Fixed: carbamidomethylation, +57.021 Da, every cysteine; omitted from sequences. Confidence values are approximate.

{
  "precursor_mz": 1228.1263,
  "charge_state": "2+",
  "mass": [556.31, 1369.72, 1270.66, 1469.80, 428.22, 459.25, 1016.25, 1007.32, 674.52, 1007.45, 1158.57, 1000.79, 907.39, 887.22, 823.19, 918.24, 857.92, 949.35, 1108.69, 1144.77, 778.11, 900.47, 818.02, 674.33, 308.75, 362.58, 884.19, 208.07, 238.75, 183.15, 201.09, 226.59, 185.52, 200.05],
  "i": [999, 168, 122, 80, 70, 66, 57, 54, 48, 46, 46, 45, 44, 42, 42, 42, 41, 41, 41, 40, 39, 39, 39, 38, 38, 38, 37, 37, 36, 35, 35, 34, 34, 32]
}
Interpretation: GESVDASDLLVVLEEETLPPSQK
Assignment confidence: 60%
Could also be: something else 40%
Neutral mass: 2454.238 Da
Peaks accounted for: y4 = 459.25 | y5 = 556.31 | y11 = 1270.66 | y12 = 1369.72

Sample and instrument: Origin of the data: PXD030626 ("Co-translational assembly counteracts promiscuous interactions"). Material from Saccharomyces cerevisiae was analysed. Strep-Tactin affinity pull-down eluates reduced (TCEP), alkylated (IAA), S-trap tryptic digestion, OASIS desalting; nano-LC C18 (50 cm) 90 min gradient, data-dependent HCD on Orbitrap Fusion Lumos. Conditions of this sample: material: affinity pull-down eluate. The protein sample was treated with trypsin for digestion. Tandem mass spectra were obtained on Orbitrap Fusion Lumos. Fragment m/z values are singly charged equivalents where a charge could be assigned, and as recorded otherwise.